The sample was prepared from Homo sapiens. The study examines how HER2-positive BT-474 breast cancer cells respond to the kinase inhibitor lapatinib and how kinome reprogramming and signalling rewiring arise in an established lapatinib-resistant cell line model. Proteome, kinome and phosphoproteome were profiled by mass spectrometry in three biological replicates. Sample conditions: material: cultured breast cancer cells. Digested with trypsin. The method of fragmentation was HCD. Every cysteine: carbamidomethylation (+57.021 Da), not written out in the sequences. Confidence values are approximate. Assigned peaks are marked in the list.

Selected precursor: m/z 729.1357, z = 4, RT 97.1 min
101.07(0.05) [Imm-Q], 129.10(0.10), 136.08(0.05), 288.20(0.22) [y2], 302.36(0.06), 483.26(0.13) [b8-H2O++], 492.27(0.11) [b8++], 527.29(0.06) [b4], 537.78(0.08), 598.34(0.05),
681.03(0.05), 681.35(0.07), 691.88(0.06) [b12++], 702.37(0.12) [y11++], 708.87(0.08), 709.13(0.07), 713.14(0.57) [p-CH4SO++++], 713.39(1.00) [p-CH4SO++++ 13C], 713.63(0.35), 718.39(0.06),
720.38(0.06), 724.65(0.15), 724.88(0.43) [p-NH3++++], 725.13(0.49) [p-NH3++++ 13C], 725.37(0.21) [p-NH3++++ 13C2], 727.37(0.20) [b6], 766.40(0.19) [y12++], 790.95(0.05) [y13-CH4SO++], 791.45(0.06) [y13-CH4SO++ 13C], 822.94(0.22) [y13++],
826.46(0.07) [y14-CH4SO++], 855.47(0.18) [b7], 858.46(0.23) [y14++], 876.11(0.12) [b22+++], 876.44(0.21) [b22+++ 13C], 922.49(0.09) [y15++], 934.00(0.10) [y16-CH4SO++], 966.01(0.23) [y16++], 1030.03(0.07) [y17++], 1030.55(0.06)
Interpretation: RLQEAEKQSQALQQELAM(+15.99)LREELR
How sure: 90%
Modified residues: oxidation on M18
Theoretical neutral mass: 2912.5138 Da
Bond coverage: 10 of 23
Protein: Serine/threonine-protein kinase MRCK gamma (CDC42BPG, Q6DT37)
Measured neutral mass: 2912.514 Da